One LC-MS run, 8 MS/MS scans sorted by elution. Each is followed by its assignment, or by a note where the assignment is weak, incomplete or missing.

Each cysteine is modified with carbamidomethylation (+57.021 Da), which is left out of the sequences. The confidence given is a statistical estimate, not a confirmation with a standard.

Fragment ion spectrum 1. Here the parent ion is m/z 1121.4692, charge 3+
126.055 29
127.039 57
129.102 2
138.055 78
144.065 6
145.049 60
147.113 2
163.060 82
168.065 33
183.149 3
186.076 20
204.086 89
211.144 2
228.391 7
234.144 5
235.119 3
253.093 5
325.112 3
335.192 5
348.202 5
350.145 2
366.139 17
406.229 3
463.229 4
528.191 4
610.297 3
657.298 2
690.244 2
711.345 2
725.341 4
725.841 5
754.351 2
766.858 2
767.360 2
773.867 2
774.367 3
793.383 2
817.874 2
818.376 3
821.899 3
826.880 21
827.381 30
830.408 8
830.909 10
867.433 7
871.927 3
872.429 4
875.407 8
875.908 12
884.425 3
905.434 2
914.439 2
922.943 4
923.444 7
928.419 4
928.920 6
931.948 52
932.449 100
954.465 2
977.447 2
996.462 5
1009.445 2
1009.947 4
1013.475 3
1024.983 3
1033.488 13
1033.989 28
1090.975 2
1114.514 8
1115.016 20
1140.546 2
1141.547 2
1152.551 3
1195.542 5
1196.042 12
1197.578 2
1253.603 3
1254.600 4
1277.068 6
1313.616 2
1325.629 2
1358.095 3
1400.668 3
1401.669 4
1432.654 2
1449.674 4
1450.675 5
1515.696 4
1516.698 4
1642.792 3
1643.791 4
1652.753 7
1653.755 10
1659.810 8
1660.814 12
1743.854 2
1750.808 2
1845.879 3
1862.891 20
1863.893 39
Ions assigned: 932.449: y9-NH3 | 204.086: HexNAc oxonium | 138.055: HexNAc fragment oxonium | 931.948: Y1++ | 1863.893: Y1 isotope | 168.065: HexNAc-2H2O oxonium | 1862.891: Y1 | 186.076: HexNAc-H2O oxonium | 1115.016: Y3++ isotope | 366.139: HexHexNAc oxonium | 1033.488: y10-NH3 | 1196.042: Y4++ isotope | 1660.814: Y0 isotope | 830.909: Y0++ isotope | 1659.810: Y0 | 830.408: Y0++ | 1114.514: Y3++ | 867.433: b8 | 144.065: HexNAc fragment oxonium | 253.093: int. HD | 348.202: b3 | 1450.675: y13 isotope | 725.841: y13++ isotope | 335.192: y3 | 234.144: y2 | 1195.542: Y4++ | 528.191: Hex2HexNAc oxonium | 725.341: y13++ | 1449.674: y13 | 463.229: b4 | 406.229: y4 | 235.119: int. PH | 610.297: b5 | 183.149: a2 | 774.367: y14++ isotope | 954.465: b9 | 211.144: b2 | 711.345: b6 | 1197.578: y11 | 1141.547: b10 isotope | 1140.546: b10 | 350.145: int. PHD | 1432.654: y13-NH3 | 773.867: y14++ | 129.102: y1-H2O | 1325.629: b12 | 793.383: y7 | 147.113: y1
Candidate peptides:
  IPHDFTGVSWN[Glycan:HexNAc2Hex8]ATSK: 90%
Mass error: -0.2 ppm
Matched intensity: 57%

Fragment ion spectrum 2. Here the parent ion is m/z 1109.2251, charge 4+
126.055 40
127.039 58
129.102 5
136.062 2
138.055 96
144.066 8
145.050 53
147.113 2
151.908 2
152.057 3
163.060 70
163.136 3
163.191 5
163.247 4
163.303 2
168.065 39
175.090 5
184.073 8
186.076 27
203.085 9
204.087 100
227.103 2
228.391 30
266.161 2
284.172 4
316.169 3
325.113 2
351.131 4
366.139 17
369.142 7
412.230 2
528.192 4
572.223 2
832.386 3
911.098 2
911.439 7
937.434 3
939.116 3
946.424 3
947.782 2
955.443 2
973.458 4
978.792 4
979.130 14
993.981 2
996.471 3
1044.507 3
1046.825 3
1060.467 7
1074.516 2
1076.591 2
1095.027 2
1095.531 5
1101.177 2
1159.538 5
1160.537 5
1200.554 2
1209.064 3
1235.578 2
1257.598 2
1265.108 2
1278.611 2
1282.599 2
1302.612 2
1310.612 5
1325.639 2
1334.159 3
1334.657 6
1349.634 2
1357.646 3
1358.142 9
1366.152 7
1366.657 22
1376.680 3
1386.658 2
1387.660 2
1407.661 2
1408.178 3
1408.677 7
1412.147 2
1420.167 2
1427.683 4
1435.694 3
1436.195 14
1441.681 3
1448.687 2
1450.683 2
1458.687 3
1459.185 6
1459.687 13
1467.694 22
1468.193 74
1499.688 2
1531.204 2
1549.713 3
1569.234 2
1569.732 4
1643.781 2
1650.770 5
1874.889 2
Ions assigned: 204.087: HexNAc oxonium | 138.055: HexNAc fragment oxonium | 168.065: HexNAc-2H2O oxonium | 186.076: HexNAc-H2O oxonium | 1467.694: Y1++ | 366.139: HexHexNAc oxonium | 979.130: Y1+++ isotope | 1459.687: b14 | 203.085: b2 | 144.066: HexNAc fragment oxonium | 1060.467: y8 | 1366.152: Y0++ | 1160.537: b21++ | 129.102: y1-H2O | 1095.531: y9-CH4SO | 175.090: a2 | 1159.538: y9 | 978.792: Y1+++ | 284.172: y2 | 1569.732: Y2++ isotope | 528.192: Hex2HexNAc oxonium | 1441.681: b14-H2O | 946.424: y7 | 832.386: y6 | 996.471: y8-CH4SO | 316.169: b3 | 1387.660: y11 isotope | 1386.658: y11 | 147.113: y1 | 1265.108: y22++ | 266.161: y2-H2O | 412.230: y3 | 1569.234: Y2++ | 911.098: Y0+++
Candidate peptides:
  MALGGNTTLNDKENIVNNCLM[Oxidation]QHK with an N-glycan of composition HexNAc2Hex8 (+1702.581 Da); the site is not settled: 90%

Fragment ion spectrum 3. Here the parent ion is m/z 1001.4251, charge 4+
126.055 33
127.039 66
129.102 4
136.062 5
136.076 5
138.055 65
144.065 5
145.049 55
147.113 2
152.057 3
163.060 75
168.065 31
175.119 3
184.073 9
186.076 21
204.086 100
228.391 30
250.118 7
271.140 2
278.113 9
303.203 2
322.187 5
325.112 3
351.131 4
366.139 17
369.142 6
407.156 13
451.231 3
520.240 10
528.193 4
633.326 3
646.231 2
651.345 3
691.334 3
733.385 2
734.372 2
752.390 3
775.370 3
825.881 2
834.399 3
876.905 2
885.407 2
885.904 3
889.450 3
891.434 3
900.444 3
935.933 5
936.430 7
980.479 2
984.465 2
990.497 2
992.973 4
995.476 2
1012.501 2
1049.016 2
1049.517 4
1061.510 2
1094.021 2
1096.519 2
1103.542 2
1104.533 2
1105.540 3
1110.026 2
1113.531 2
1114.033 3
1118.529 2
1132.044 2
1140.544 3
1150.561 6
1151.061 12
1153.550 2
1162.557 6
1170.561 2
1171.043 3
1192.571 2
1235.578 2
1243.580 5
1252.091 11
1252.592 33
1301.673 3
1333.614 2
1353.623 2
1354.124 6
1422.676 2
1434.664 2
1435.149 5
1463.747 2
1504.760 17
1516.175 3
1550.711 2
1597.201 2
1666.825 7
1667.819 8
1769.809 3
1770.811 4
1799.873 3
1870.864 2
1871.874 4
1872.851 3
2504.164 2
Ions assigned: 204.086: HexNAc oxonium | 138.055: HexNAc fragment oxonium | 1252.592: Y1++ isotope | 168.065: HexNAc-2H2O oxonium | 186.076: HexNAc-H2O oxonium | 366.139: HexHexNAc oxonium | 407.156: b3 | 1151.061: Y0++ isotope | 1252.091: Y1++ | 520.240: b4 | 278.113: b2 | 250.118: a2 | 1150.561: Y0++ | 1354.124: Y2++ isotope | 144.065: HexNAc fragment oxonium | 322.187: y2 | 136.076: imm. Y | 528.193: Hex2HexNAc oxonium | 451.231: y3 | 175.119: y1 | 752.390: y6 | 889.450: y7 | 633.326: b5 | 651.345: y5 | 834.399: y14++ | 1105.540: y9 isotope | 1104.533: y9 | 734.372: b6 | 1353.623: Y2++ | 990.497: y8 | 825.881: y14-NH3++ | 1434.664: Y3++
Candidate peptides:
  NYELITGYQN[Glycan:HexNAc2Hex8]NTHTTVEFR: 90%
Mass error: +0.8 ppm
Matched intensity: 46%

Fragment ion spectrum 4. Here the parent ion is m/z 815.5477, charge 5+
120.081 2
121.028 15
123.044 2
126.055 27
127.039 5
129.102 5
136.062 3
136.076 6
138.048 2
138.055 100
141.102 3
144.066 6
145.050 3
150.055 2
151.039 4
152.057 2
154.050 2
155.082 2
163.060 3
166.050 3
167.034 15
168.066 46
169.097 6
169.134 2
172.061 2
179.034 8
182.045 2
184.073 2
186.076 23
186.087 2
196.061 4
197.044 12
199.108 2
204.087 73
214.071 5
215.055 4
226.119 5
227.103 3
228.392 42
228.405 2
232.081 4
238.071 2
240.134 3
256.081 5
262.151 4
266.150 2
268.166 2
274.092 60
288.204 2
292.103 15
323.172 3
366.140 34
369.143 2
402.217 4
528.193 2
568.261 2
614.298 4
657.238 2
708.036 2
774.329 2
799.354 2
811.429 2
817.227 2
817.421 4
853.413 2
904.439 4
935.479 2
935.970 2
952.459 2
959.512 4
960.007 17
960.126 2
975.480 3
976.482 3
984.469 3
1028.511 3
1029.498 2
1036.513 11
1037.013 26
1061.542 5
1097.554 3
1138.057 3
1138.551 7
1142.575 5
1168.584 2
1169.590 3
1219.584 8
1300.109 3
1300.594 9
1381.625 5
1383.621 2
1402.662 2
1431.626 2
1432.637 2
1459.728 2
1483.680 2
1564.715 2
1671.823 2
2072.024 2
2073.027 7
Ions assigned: 138.055: HexNAc fragment oxonium | 204.087: HexNAc oxonium | 274.092: NeuAc-H2O oxonium | 168.066: HexNAc-2H2O oxonium | 366.140: HexHexNAc oxonium | 1037.013: Y1++ isotope | 186.076: HexNAc-H2O oxonium | 292.103: NeuAc oxonium | 1036.513: Y1++ | 144.066: HexNAc fragment oxonium | 169.097: int. AP | 262.151: y2 | 402.217: b3 | 614.298: b5 | 1300.109: Y4++ | 141.102: int. AP-CO | 984.469: b8 | 1169.590: b10 isotope | 1138.057: Y2++ | 1097.554: b9 | 528.193: Hex2HexNAc oxonium | 774.329: b6 | 2072.024: Y1 | 1168.584: b10 | 657.238: HexHexNAcNeuAc oxonium
Candidate peptides:
  KLCPDCPLLAPLN[Glycan:HexNAc4Hex5NeuAc2]DSR: 90%
Mass error: +0.3 ppm
Matched intensity: 57%

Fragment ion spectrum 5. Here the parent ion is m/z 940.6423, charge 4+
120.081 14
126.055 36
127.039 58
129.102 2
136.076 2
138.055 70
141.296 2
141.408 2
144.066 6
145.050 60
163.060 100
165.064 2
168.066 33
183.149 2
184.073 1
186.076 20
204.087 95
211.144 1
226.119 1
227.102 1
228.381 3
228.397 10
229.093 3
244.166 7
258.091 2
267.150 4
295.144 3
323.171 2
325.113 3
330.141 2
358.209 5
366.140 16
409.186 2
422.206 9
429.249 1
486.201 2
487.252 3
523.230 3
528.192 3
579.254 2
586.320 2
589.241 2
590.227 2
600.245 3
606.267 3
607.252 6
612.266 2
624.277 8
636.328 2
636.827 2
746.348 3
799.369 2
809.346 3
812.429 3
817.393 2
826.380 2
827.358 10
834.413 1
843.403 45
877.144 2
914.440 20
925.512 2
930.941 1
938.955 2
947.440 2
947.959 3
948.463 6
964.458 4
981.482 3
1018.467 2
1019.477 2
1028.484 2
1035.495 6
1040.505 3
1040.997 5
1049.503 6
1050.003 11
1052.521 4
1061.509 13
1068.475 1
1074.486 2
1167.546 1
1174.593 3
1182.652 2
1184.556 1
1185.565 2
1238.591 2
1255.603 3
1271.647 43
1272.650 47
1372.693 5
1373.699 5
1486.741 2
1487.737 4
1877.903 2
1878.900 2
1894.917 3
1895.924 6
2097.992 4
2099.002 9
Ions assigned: 204.087: HexNAc oxonium | 138.055: HexNAc fragment oxonium | 1272.650: y11 isotope | 843.403: y7 | 1271.647: y11 | 168.066: HexNAc-2H2O oxonium | 914.440: y8 | 186.076: HexNAc-H2O oxonium | 366.140: HexHexNAc oxonium | 120.081: imm. F | 1061.509: y9 | 1050.003: Y1++ isotope | 422.206: y7++ | 2099.002: Y1 isotope | 624.277: b5 | 244.166: y2 | 1895.924: Y0 isotope | 1035.495: b9-NH3 | 607.252: b5-NH3 | 144.066: HexNAc fragment oxonium | 1049.503: Y1++ | 358.209: y3 | 1373.699: y12 isotope | 1372.693: y12 | 1052.521: b9 | 267.150: a2 | 964.458: b8-NH3 | 2097.992: Y1 | 1487.737: y13 isotope | 523.230: b4 | 606.267: b5-H2O | 295.144: b2 | 600.245: int. PCVEN | 981.482: b8 | 528.192: Hex2HexNAc oxonium | 1894.917: Y0 | 487.252: y4 | 947.959: Y0++ | 746.348: y6 | 1174.593: y10 | 229.093: int. NN | 586.320: y5 | 1486.741: y13 | 330.141: int. NNT | 486.201: int. PCVE | 636.827: y11++ isotope | 826.380: y7-NH3 | 409.186: b3 | 817.393: b7-NH3 | 183.149: int. PL-CO | 129.102: y1-H2O | 258.091: int. PC | 636.328: y11++ | 211.144: int. PL | 429.249: int. PLFA | 834.413: b7
Candidate peptides:
  FFN[Glycan:HexNAc2Hex9]NTPLFAPCVENPK: 90%
Mass error: -0.6 ppm
Matched intensity: 62%

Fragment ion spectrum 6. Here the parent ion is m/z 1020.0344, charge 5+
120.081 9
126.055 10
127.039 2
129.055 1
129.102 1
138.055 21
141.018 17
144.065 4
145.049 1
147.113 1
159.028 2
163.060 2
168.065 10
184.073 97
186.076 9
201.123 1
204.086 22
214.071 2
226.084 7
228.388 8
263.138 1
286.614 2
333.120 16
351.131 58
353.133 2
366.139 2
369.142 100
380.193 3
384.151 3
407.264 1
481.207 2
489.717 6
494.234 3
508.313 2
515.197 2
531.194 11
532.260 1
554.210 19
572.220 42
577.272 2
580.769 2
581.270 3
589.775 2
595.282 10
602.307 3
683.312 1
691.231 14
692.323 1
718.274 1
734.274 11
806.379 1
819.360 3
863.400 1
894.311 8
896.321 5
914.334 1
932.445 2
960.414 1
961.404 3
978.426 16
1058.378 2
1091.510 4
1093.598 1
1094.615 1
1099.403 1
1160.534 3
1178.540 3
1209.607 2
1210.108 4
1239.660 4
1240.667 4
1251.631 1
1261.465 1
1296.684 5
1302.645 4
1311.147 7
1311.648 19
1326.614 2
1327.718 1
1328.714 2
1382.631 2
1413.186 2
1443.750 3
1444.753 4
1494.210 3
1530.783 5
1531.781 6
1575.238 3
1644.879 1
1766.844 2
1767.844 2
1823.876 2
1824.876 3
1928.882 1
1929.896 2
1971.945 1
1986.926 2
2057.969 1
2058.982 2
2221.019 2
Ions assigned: 204.086: HexNAc oxonium | 138.055: HexNAc fragment oxonium | 1311.648: Y1++ isotope | 978.426: b9 | 595.282: b5 | 168.065: HexNAc-2H2O oxonium | 120.081: imm. F | 186.076: HexNAc-H2O oxonium | 1311.147: Y1++ | 489.717: b9++ | 1210.108: Y0++ isotope | 1240.667: y11 | 144.065: HexNAc fragment oxonium | 1091.510: b10 | 494.234: b4 | 1160.534: b11-H2O | 1178.540: b11 | 384.151: int. PNGD | 380.193: b3 | 581.270: b11-H2O++ isotope | 961.404: b9-NH3 | 366.139: HexHexNAc oxonium | 580.769: b11-H2O++ | 577.272: b5-H2O | 589.775: b11++ | 1382.631: b13 | 481.207: b9-NH3++ | 1209.607: Y0++ | 508.313: y4 | 1093.598: y10 | 147.113: y1 | 863.400: b8 | 683.312: b13-NH3++ | 407.264: y3 | 129.102: y1-H2O | 960.414: b9-H2O | 806.379: b7
Candidate peptides:
  IEHNTPNGDISFGPVFN[Glycan:HexNAc6Hex9]ATFLK selected as M+1: 90%
Matched intensity: 27%

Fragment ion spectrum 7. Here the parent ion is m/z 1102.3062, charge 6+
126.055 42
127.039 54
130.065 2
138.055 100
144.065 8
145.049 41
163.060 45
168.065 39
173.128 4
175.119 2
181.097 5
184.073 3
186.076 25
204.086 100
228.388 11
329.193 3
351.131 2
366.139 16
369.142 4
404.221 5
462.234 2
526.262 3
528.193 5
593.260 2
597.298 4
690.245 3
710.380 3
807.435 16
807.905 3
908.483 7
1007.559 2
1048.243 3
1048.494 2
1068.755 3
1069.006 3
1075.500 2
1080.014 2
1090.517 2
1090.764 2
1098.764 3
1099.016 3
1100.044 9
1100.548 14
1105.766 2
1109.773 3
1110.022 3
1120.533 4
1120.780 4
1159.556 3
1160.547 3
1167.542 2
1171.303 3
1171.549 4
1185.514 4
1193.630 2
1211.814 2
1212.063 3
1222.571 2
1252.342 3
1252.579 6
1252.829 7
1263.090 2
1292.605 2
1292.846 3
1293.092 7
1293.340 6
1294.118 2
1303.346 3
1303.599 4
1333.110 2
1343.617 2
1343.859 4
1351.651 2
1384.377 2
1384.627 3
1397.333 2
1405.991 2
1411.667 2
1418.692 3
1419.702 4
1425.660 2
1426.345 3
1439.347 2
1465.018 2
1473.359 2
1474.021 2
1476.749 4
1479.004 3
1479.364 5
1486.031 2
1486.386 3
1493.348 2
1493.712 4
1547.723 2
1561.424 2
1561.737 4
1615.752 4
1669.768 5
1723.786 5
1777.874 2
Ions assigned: -
Candidate peptides: unknown

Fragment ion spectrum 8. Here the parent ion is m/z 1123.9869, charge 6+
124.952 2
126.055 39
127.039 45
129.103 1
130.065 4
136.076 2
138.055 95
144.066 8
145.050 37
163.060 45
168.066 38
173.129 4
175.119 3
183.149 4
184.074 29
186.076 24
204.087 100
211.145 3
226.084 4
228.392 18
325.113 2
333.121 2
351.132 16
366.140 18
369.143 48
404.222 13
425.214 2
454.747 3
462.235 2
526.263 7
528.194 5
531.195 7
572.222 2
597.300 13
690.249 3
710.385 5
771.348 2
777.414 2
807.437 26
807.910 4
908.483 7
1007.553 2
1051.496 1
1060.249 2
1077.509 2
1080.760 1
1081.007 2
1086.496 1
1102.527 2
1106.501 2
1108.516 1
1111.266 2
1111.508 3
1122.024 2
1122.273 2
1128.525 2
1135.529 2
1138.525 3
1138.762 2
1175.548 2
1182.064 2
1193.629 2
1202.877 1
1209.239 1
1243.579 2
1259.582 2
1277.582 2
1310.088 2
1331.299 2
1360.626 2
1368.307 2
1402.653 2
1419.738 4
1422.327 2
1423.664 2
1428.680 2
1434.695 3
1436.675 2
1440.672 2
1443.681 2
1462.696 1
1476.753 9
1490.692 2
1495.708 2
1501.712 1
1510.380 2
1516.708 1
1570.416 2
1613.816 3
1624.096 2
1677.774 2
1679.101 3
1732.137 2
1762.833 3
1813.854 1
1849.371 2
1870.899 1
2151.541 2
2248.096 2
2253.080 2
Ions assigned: -
Candidate peptides: unknown

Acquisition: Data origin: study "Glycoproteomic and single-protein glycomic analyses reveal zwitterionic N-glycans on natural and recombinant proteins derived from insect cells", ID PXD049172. The study's record names Spodoptera frugiperda and Trichoplusia ni. Sf9 cells grown 4 days in plain IPL-41 medium, lysed in urea, reduced, alkylated and trypsin-digested; C18-SPE cleanup, then IP-HILIC (TSK-Amide 80) glycopeptide fractionation; data-dependent nanoLC-ESI-MS/MS on an Orbitrap Exploris 480. Experimental condition: strain: Sf9; material: whole cell lysate; medium: IPL-41 medium without additives; time: 4 days; extract: tryptic glycopeptides, IP-HILIC enriched; fraction: IP-HILIC fraction 35. Cleaved with trypsin. MS used: Orbitrap Exploris 480.